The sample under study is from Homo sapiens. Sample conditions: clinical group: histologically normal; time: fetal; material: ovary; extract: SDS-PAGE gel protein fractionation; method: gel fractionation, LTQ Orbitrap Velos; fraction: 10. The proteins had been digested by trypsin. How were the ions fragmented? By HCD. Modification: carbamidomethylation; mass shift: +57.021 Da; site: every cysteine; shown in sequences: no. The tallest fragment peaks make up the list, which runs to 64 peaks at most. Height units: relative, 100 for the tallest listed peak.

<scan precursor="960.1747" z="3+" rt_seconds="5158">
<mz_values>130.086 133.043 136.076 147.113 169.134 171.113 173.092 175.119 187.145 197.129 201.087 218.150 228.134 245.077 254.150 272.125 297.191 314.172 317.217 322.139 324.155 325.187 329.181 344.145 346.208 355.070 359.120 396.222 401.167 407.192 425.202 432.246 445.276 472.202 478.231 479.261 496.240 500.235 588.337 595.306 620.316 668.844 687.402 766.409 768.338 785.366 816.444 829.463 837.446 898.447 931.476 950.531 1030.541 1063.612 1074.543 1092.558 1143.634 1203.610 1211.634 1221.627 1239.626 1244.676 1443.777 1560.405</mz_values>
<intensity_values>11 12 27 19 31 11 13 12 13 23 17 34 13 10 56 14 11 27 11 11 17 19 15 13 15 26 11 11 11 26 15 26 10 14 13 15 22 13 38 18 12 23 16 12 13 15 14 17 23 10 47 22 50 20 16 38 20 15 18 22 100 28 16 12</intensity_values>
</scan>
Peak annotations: 147.11 is y1 +K, 218.15 is y2 +A, 317.22 is y3 +V, 432.25 is y4 +D, 588.34 is y6 +GV, 687.40 is y7 +V, 816.44 is y8 +E, 931.48 is y9 +D, 1030.54 is y10 +V, 1143.63 is y11 +L, 1244.68 is y12 +T, 1443.78 is y15 +GAA, 171.11 is b1 +(ac)-K, 1092.56 is b10, 1239.63 is b11 +F, 620.32 is b11++, 668.84 is b12++ +P, 130.09 is y1-NH3, 1074.54 is b10-H2O, 1221.63 is b11-H2O, 1211.63 is a11, 169.13 is int(PV-CO), 173.09 is int(AT), 197.13 is int(PV), 228.13 is int(VGA), 245.08 is int(DE), 254.15 is int(PVG), 272.13 is int(GVD), 325.19 is int(PVGA), 344.15 is int(VDE), 396.22 is int(PVGAA), 401.17 is int(DEVG)
Proposed sequence: (ac)-KLDSLTTSFGFPVGAATLVDEVGVDVAK
Est. probability: 99%
Theoretical neutral mass: 2877.5012 Da
Bond coverage: 16 of 27
Source protein: Trifunctional enzyme subunit alpha, mitochondrial (HADHA, P40939)
Location: 570-597
Order not fixed by the main ion series: L2-G10, G14-A16, G23-V24
Probably mixed in: EAILNDEIYCPPETAVLLASYAVQAK, 3+, precursor 960.15. Ions: 201.09 is b2, 314.17 is b3, 346.21 is y3, 445.28 is y4, 766.41 is y7, 785.37 is b7, 837.45 is y8, 898.45 is b8, 950.53 is y9, 1063.61 is y10